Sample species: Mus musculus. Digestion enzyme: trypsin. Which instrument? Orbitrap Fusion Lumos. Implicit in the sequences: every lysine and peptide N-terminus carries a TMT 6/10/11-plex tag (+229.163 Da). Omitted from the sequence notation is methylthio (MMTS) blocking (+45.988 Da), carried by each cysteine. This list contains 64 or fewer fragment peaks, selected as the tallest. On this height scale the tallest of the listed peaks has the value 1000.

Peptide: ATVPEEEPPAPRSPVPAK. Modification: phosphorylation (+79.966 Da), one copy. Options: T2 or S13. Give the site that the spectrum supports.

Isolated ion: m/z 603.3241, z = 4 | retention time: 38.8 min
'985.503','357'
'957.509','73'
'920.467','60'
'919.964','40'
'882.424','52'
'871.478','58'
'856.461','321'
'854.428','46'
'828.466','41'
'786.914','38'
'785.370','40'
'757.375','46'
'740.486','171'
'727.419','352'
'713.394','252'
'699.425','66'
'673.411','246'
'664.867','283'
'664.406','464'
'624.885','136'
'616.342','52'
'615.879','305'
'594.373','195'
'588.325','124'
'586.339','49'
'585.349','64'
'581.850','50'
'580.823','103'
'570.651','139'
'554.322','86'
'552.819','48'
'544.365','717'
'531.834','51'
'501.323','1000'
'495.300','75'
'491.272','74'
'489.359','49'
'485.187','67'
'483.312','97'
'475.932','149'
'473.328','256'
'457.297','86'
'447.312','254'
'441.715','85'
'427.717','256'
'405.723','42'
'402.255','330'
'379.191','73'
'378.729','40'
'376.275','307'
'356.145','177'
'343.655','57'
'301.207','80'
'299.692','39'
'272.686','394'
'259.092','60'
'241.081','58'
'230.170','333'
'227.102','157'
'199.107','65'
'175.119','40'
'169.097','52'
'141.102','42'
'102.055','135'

Assigned site S13: ATVPEEEPPAPRS(ph)PVPAK. The site that agrees with b3+ at 501.323, b5+ at 727.419 and b7+ at 985.503 is S13 and not T2.

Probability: 99%
Labelled peaks:
m/z 102.055: E immonium
m/z 141.102: internal-PA-CO
m/z 169.097: internal-PA
m/z 199.107: internal-PE-CO
m/z 227.102: internal-PE
m/z 230.170: cleaved tag
m/z 241.081: internal-EE-H2O
m/z 259.092: internal-EE
m/z 272.686: y3++
m/z 301.207: b1+
m/z 356.145: internal-PEE
m/z 376.275: y1+
m/z 402.255: b2+
m/z 447.312: y2+
m/z 473.328: a3+
m/z 475.932: y11+++
m/z 483.312: b3-H2O+
m/z 485.187: internal-PEEE
m/z 501.323: b3+
m/z 531.834: y8-H3PO4++
m/z 544.365: y3+
m/z 580.823: y8++
m/z 615.879: y10-H3PO4++
m/z 616.342: y9++
m/z 664.406: y11-H3PO4++
m/z 664.867: y10++
m/z 699.425: a5+
m/z 713.394: y11++
m/z 727.419: b5+
m/z 740.486: y5+
m/z 786.914: b13-H3PO4++
m/z 828.466: a6+
m/z 856.461: b6+
m/z 957.509: a7+
m/z 985.503: b7+